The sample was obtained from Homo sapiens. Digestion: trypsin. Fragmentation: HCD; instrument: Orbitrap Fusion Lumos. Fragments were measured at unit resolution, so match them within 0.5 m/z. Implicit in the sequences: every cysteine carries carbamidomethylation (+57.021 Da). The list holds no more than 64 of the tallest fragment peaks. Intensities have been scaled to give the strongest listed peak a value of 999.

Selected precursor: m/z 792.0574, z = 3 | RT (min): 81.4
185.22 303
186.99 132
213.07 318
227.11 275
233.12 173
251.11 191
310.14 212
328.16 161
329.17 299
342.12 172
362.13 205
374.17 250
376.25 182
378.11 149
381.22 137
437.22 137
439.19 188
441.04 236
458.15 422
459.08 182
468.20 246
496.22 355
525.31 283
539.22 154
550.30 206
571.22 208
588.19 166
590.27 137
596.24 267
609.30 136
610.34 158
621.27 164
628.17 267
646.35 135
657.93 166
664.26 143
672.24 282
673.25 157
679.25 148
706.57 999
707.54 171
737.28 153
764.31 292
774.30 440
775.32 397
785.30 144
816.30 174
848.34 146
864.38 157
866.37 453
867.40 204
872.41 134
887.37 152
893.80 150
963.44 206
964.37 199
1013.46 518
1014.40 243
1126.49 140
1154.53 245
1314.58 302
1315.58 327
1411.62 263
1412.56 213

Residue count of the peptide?
Its length is 20 residues.

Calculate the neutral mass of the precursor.
2373.150 Da, which is the difference m/z − 1.00728 multiplied by 3.

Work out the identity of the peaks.
ion	m/z
y3+ +SQK	362.13
y4+ +Y	525.31
y5+ +F	672.24
y6+ +L	785.30
y7+ +S	872.41
y10++ +DET	609.30
y11+ +P	1314.58
y11++	657.93
y12+ +P	1411.62
y12++	706.57
b2+ +VL	213.07
b3+ +Y	376.25
b5+ +VD	590.27
b7+ +PE	816.30
b8+ +F	963.44
a2+	185.22
y5+ 13C	673.25
y12+ 13C	1412.56

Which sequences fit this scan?
VLYVDPEFPPDETSLFYSQK (confidence 99%)